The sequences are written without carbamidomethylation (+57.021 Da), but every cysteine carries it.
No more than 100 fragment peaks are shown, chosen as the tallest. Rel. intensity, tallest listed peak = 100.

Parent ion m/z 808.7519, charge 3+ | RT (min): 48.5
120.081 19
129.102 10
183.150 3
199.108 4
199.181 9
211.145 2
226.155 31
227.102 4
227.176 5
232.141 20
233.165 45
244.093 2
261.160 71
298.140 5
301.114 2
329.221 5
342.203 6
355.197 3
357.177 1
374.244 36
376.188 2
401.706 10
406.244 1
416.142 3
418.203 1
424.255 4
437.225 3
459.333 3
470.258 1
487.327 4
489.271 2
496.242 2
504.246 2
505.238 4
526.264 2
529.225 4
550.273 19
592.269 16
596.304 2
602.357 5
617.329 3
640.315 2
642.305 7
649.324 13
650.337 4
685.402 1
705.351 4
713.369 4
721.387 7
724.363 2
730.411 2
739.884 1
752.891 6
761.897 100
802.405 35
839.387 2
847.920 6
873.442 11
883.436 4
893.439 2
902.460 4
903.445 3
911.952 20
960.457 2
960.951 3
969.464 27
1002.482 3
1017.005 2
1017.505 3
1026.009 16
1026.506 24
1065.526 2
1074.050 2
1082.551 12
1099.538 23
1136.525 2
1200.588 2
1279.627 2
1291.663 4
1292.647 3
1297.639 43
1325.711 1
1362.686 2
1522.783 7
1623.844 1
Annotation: immonium F 120.081, int(PI-CO) 183.150, int(PT) 199.108, int(LL-CO) 199.181, int(PI) 211.145, int(PK) 226.155, int(PE) 227.102, int(LL) 227.176, y2 232.141, a2 233.165, int(DGA) 244.093, b2 261.160, int(PEA) 298.140, int(DGAG) 301.114, int(LLD) 342.203, int(LDGA) 357.177, b3 374.244, y8++ 401.706, y4 418.203, int(PKPT) 424.255, y9++ 437.225, a4 459.333, b4 487.327, int(PTPEA) 496.242, y5 505.238, y11++ 550.273, y6 592.269, b5 602.357, y13-H2O++ 640.315, y13++ 649.324, y7 705.351, y14++ 713.369, b7 730.411, y15-H2O++ 752.891, y15++ 761.897, y8 802.405, y17++ 847.920, y9 873.442, y18++ 883.436, b9 902.460, y19-NH3++ 903.445, y19++ 911.952, y20-H2O++ 960.457, y20-NH3++ 960.951, y20++ 969.464, y10 1002.482, y21-H2O++ 1017.005, y21-H2O++ M+1 1017.505, y21++ 1026.009, y21++ M+1 1026.506, y22++ 1082.551, y11 1099.538, y12 1200.588, y13-H2O 1279.627, y13 1297.639, b13 1325.711, y15 1522.783
Suggested sequence: FLLLDGAGDPKPTPEAPISSADGR 99%
Modified residues: none | Precursor error: +0.3 ppm | Cleavages seen: 19 of 23 | Protein: Putative uncharacterized protein LINC02875 (LINC02875, Q86X59) | Position in protein: 127-150 | Observed mass: 2423.234 Da | Order not fixed by the main ion series: F1-L2, G8-D9, A21-D22, G23-R24

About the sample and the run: organism=Homo sapiens. Fragmentation mode: HCD.